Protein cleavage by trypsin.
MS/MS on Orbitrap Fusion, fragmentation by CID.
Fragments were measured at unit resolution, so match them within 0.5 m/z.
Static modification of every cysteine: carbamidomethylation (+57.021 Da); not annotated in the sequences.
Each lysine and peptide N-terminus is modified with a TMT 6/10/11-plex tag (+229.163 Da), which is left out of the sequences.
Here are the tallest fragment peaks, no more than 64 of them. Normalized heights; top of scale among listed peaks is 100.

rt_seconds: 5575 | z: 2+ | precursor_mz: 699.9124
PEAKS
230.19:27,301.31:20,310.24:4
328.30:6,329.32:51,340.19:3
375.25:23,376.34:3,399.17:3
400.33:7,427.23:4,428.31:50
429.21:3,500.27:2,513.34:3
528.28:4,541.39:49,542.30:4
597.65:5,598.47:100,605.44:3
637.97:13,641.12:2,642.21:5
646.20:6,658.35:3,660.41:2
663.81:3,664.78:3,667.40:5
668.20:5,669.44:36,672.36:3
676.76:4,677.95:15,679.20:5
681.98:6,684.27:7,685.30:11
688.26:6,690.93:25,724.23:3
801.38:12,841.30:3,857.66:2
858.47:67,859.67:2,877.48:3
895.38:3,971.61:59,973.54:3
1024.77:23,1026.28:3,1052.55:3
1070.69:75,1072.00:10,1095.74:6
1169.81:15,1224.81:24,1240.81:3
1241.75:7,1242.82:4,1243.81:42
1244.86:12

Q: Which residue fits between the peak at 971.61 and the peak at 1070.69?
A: Gap: 99.08 | Match: valine (V) | Residue mass: 99.07

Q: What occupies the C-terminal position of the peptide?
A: Arginine (R).

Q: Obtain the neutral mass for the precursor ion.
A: From (m/z − 1.00728) × 2 we get 1397.810 Da.

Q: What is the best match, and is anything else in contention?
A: VVLGVPTEAER
Assignment confidence: 0.99
Close rivals: nothing close

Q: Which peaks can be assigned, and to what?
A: y3 = 375.25, y5 = 605.44, y7 = 801.38, y8 = 858.47, y9 = 971.61, y10 = 1070.69, b1 = 329.32, b2 = 428.31, b3 = 541.39, b4 = 598.47, b8 = 1024.77, b9 = 1095.74, b10 = 1224.81, y6-NH3 = 685.30, y10-H2O = 1052.55, a1 = 301.31, a2 = 400.33, precursor-H2O^2+ = 690.93, y3 isotope = 376.34, b2 isotope = 429.21, b3 isotope = 542.30

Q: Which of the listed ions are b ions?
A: b1, b2, b3, b4, b8, b9 and b10.